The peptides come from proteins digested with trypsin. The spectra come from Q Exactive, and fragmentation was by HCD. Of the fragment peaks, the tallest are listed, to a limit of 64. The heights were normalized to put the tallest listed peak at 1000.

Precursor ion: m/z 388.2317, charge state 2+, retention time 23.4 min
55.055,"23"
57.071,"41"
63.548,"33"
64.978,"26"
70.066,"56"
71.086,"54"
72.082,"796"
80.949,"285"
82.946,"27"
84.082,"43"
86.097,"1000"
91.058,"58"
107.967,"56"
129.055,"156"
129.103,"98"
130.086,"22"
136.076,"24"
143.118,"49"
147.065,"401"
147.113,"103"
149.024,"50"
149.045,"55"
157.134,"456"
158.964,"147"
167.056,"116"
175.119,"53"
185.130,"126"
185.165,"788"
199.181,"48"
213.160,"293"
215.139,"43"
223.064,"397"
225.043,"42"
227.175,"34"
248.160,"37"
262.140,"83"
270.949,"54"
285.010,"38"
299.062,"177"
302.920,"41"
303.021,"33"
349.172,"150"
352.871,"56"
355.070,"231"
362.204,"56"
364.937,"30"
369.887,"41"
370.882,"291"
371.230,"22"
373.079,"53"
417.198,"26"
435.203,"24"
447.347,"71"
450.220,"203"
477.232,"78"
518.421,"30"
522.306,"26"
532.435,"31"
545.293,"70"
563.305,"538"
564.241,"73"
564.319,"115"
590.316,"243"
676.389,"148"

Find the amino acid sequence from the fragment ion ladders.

A precursor at m/z 388.2317 with charge 2+ means a neutral mass of 774.449 Da.

The y ladder begins at 19.018 (water plus a proton) and is read from the C-terminus:
y1 147.113: +128.095 = K
y2 262.140: +115.027 = D
y3 349.172: +87.032 = S
y4 450.220: +101.048 = T
y5 563.305: +113.085 = L/I
y6 676.389: +113.084 = L/I
What is left from the last y ion to MH+: 99.07 = V

The spectrum is assigned to VLLTSDK, calculated mass 774.449 Da. The mass differences alone cannot distinguish L from I.

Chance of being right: 0.99
Fragment ions: 86.097 -> imm(L/I), 72.082 -> imm(V), 185.165 -> a2, 563.305 -> y5, 213.160 -> b2, 450.220 -> y4, 349.172 -> y3, 676.389 -> y6, 147.113 -> y1, 129.103 -> y1-18, 262.140 -> y2, 545.293 -> y5-18, 199.181 -> internal LL-28, 215.139 -> internal LT, 84.082 -> imm(K-17), 227.175 -> internal LL, 417.198 -> internal LTSD, 130.086 -> y1-17